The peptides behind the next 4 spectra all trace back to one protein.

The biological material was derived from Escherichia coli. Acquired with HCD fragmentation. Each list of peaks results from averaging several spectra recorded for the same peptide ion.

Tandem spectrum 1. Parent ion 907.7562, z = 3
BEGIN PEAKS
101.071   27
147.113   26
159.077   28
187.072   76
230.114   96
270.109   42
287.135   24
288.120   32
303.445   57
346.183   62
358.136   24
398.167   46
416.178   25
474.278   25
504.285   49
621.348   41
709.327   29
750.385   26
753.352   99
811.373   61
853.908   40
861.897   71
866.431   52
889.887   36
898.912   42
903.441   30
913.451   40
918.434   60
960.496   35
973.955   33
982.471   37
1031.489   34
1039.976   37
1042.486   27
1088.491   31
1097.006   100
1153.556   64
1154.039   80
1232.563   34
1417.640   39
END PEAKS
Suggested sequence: GETQINDQLTGFGQW[Trp->Kynurenin]EYEFKGNR (near certain, 99%)
What each peak is: immonium Q 101.071; a2 159.077; b2 187.072; internal TQ 230.114; b3-18 270.109; b3 288.120; y3 346.183; internal NDQ 358.136; b4-18 398.167; b4 416.178; y4 474.278; y5 621.348; y11^2+ 709.327; y6 750.385; y13^2+ 811.373; y14^2+ 861.897; y7 913.451; y15^2+ 918.434; y16-17^2+ 973.955; y16^2+ 982.471; y17^2+ 1039.976; y8 1042.486; y18-17^2+ 1088.491; y18^2+ 1097.006; y19^2+ 1153.556; y19^2+ 13C 1154.039; y9 1232.563; y11 1417.640

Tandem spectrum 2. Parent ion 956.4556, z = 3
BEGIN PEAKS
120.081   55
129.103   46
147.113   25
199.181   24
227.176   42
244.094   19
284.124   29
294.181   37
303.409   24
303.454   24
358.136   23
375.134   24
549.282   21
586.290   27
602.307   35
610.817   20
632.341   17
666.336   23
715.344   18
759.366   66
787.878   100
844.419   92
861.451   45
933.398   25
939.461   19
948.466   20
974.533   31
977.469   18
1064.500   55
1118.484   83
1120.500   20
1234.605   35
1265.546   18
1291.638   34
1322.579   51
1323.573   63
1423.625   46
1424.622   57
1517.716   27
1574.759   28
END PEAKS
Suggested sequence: LGFKGETQINDQLTGFGQW[Dioxidation]EYEFK (near certain, 99%)
What each peak is: immonium F 120.081; y1-18 129.103; y1 147.113; internal DQ 244.094; y2 294.181; internal NDQ 358.136; y4 586.290; b11^2+ 602.307; b6 632.341; b12^2+ 666.336; y5 715.344; b8-17 844.419; b8 861.451; y6 933.398; b9 974.533; y8 1118.484; y9 1265.546; y10 1322.579; y10 13C 1323.573; y11 1423.625; y11 13C 1424.622

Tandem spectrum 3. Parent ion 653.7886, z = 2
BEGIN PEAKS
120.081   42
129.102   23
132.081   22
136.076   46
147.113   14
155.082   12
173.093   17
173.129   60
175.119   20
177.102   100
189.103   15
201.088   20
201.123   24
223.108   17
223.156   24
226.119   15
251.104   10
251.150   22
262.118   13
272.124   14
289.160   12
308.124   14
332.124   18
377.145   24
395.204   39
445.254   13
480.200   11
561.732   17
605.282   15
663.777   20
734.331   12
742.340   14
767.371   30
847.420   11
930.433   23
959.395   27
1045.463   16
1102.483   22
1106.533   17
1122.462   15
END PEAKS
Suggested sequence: [Carbamidomethyl]-FGDYGSIDYGR (very likely, 95%)
What each peak is: immonium F 120.081; immonium Y 136.076; internal SI-28 173.129; y1 175.119; a1 177.102; internal SI 201.123; b2 262.118; internal YGS 308.124; b3 377.145; y3 395.204; y7 767.371; y8 930.433; y9 1045.463; y10 1102.483

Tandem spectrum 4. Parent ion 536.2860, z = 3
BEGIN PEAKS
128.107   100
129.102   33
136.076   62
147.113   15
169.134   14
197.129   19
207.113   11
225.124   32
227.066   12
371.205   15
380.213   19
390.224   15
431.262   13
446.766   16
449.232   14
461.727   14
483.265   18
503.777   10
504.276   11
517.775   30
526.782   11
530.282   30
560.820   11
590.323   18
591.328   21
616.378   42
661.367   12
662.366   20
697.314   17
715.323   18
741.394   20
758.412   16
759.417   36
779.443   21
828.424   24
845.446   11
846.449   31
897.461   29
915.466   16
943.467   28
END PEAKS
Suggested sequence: DS[Acetyl]NKLDLYGKVNAK (near certain, 99%)
What each peak is: y1-18 129.102; immonium Y 136.076; y1 147.113; b2-18 227.066; y7^2+ 390.224; y4 431.262; y8^2+ 446.766; y9^2+ 504.276; precursor-18^3+ 530.282; y10^2+ 560.820; y6 616.378; b6-18 697.314; b6 715.323; y7 779.443

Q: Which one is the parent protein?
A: Putative outer membrane porin protein NmpC (nmpC, P21420).

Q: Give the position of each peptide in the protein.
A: DSNKLDLYGKVNAK (30-43), LGFKGETQINDQLTGFGQWEYEFK (61-84), GETQINDQLTGFGQWEYEFKGNR (65-87), FGDYGSIDYGR (107-117).

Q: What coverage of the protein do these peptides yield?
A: covered=52; length=365 residues; coverage=14%